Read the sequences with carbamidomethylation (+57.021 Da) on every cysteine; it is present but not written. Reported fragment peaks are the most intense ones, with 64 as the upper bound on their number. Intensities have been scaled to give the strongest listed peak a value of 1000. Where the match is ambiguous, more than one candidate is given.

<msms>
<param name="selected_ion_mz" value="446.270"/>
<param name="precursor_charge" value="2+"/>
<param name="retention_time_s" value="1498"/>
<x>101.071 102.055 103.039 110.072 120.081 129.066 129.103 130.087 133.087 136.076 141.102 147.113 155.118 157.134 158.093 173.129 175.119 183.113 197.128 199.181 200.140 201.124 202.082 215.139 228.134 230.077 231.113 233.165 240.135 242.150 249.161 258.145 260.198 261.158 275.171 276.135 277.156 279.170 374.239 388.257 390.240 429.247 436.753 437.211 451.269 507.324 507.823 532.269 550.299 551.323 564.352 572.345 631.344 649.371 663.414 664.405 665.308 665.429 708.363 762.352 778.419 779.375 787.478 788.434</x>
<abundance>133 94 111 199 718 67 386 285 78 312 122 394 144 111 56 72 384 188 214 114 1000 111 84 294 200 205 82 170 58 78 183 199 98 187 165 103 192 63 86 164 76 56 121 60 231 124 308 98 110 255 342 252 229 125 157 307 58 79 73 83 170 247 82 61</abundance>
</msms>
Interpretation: NIIYLQK [toss-up]; NLLYLQK [toss-up]
The I/L forms fit the peaks equally well.
Measured neutral mass: 890.525 Da
Peak assignments, taking the likeliest candidate: 200.14 -> a2+; 147.11 -> y1+; 129.10 -> y1-H2O+; 136.08 -> imm(Y); 664.41 -> y5+; 130.09 -> y1-NH3+; 551.32 -> y4+; 228.13 -> b2+; 258.15 -> y2-NH3+; 275.17 -> y2+; 388.26 -> y3+; 101.07 -> imm(Q); 390.24 -> int IIY

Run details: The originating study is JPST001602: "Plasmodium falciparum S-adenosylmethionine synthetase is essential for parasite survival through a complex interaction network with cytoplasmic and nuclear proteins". For digestion, trypsin was used. Method used for fragmentation: HCD.